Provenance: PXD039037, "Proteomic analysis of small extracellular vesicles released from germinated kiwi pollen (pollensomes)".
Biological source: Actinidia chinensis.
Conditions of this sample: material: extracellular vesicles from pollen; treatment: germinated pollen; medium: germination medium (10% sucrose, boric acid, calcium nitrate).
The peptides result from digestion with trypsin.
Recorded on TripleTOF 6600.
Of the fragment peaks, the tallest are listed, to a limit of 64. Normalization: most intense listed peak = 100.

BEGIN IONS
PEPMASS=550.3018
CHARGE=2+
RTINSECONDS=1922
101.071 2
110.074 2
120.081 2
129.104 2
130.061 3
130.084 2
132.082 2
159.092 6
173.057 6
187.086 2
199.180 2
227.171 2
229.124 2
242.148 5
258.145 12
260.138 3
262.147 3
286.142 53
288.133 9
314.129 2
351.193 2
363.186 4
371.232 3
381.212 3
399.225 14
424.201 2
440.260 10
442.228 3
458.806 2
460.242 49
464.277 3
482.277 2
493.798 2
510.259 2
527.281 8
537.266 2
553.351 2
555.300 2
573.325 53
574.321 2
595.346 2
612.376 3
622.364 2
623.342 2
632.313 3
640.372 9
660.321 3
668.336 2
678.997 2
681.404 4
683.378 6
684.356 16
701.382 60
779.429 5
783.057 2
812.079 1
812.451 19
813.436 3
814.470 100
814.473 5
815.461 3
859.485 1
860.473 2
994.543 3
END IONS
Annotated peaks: 363.186 [y3+ +TDK] | 460.242 [y4+ +P] | 573.325 [y5+ +L] | 701.382 [y6+ +Q] | 351.193 [y6++] | 814.470 [y7+ +L] | 464.277 [y8++ +L] | 173.057 [b2+ +DG] | 286.142 [b3+ +L] | 399.225 [b4+ +L] | 527.281 [b5+ +Q] | 640.372 [b6+ +L] | 129.104 [y1-H2O+] | 130.084 [y1-NH3+] | 442.228 [y4-H2O+] | 683.378 [y6-H2O+] | 684.356 [y6-NH3+] | 381.212 [b4-H2O+] | 510.259 [b5-NH3+] | 622.364 [b6-H2O+] | 623.342 [b6-NH3+] | 258.145 [a3+] | 371.232 [a4+] | 612.376 [a6+] | 101.071 [Imm-Q]
Sequence: DGLLQLPTDK 99%
Modifications: none; Elemental formula: C48H82N12O17; Cleavages seen: 6 of 9; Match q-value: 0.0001; Species: Actinidia chinensis